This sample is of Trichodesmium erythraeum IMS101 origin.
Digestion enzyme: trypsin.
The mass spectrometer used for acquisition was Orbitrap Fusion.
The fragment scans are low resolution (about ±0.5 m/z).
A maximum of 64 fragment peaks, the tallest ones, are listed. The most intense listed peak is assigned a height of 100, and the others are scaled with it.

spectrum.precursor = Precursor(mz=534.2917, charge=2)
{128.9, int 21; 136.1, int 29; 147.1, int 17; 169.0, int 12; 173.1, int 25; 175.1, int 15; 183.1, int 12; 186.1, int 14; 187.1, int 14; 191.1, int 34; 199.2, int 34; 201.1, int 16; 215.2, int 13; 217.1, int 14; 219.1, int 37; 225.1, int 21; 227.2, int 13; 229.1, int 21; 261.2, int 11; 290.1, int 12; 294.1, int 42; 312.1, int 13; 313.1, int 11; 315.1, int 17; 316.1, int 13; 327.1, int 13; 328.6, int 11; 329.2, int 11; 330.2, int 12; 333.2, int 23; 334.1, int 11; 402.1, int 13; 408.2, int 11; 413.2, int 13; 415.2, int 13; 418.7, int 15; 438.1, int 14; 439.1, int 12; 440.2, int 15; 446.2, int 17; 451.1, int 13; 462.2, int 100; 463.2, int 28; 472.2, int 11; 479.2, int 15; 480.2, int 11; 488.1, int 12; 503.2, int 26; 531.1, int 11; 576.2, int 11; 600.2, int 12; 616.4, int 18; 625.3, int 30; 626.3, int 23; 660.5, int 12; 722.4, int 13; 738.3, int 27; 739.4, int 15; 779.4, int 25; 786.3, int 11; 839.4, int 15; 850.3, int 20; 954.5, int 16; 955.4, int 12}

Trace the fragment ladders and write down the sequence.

For the precursor at m/z 534.2917 in charge state 2+, the neutral mass is 1066.569 Da.

With water plus a proton (19.018) as the starting point, the y ladder from the C-terminus reads:
y1 147.1: +128.1 = K/Q
y2 294.1: +147.0 = F
y4 462.2: +168.1 = tentatively A + P, order unknown
y5 625.3: +163.1 = Y
y6 738.3: +113.0 = L/I
y8 954.5: +216.2 = tentatively D + T, or E + S, order unknown
Delta mass, final y ion to intact peptide (MH+): 113.1 = L/I

b series, read from the N-terminus, starting from a proton (1.007):
b2 201.1: +200.1 = tentatively A + E, or L/I + S, or T + V, order unknown
b3 330.2: +129.1 = E

b 201.1 plus y 954.5 differs from the neutral mass plus two protons by 87.0 = S

The steps fix LSELY[168.1 Da]F(K/Q), where a mass stands for residues that they leave open. I and L are not distinguished.

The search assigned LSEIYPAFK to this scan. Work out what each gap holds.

168.1 Da is PA, whose residues add up to 168.090.
The peptide's calculated mass is 1066.570 Da.

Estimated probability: 0.99
Fragment ions: 136.1: imm(Y), 147.1: y1, 173.1: a2, 183.1: b2-H2O, 201.1: b2, 294.1: y2, 312.1: b3-H2O, 330.2: b3, 462.2: y4, 463.2: y4 M+1, 625.3: y5, 738.3: y6, 739.4: y6 M+1, 954.5: y8, 955.4: y8 M+1